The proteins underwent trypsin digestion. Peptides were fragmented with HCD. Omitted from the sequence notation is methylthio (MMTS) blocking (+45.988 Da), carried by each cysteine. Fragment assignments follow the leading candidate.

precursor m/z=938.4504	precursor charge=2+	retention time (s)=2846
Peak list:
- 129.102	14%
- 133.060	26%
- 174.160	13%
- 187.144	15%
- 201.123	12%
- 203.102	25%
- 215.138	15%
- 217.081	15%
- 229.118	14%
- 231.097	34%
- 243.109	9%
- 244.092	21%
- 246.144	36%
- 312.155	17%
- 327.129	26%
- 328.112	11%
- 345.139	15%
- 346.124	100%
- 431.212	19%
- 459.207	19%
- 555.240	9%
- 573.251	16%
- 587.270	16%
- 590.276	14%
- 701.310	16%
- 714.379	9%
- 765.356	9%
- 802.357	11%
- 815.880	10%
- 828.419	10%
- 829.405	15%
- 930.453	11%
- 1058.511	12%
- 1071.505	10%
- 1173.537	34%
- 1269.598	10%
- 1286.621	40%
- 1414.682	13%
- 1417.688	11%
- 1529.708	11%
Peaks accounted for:
- y1, 133.060
- int TL-CO, 187.144
- a2, 203.102
- int TL, 215.138
- int DT, 217.081
- y2-NH3, 229.118
- b2, 231.097
- int NQ, 243.109
- int QD, 244.092
- y2, 246.144
- int QDT-H2O, 327.129
- b3-H2O, 328.112
- int QDT, 345.139
- b3, 346.124
- a4, 431.212
- b4, 459.207
- b5-H2O, 555.240
- b5, 573.251
- b10++, 587.270
- y5, 590.276
- b6, 701.310
- b13++, 765.356
- b7, 802.357
- b14++, 815.880
- b8, 930.453
- b9, 1058.511
- b10, 1173.537
- b11-NH3, 1269.598
- b11, 1286.621
- b12, 1414.682
- y12, 1417.688
- b13, 1529.708
Best hit: TEDINQTKQDIQDTLN (near certain, 99%)
Chemical formula: C76H126N22O33 | Share of listed intensity explained: 87% | Precursor neutral mass: 1874.886 Da